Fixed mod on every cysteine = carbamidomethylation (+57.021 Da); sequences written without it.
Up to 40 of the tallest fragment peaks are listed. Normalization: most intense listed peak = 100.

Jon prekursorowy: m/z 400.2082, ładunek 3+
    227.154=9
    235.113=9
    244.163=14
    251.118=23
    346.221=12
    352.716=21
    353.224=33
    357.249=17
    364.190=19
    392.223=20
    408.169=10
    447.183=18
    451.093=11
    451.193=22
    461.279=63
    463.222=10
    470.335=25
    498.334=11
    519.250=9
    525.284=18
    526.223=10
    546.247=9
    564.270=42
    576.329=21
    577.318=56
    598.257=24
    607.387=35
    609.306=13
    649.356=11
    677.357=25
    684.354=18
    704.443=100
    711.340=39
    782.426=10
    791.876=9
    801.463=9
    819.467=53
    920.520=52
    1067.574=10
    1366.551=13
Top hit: MFTDPHLLPK (0.99)
Theoretical neutral mass: 1197.6216 Da | Intensity explained: 42% | Termini: one end was not made by the enzyme | Order not shown by the fragments: P9-K10
Labelled peaks: y4-NH3++ at 227.154, y2 at 244.163, a2 at 251.118, y3 at 357.249, int TDPH at 451.193, y4 at 470.335, y9-H2O++ at 525.284, y5 at 607.387, y6 at 704.443, y7-H2O at 801.463, y7 at 819.467, y8 at 920.520, y9 at 1067.574

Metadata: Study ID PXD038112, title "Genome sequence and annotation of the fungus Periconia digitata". Derived from Periconia digitata. Mycelium ground in liquid nitrogen, sequential Tris/NaCl/urea/guanidine extraction, reduction, alkylation, trypsin digestion, C18 cleanup; nanoUHPLC timsTOF Pro PASEF DDA, Aurora C18 column, 57 min gradient. Recorded for this sample: strain: Y3 (CNCM I-4278); material: mycelium. Protease used: trypsin. Mass spectrometer: timsTOF Pro.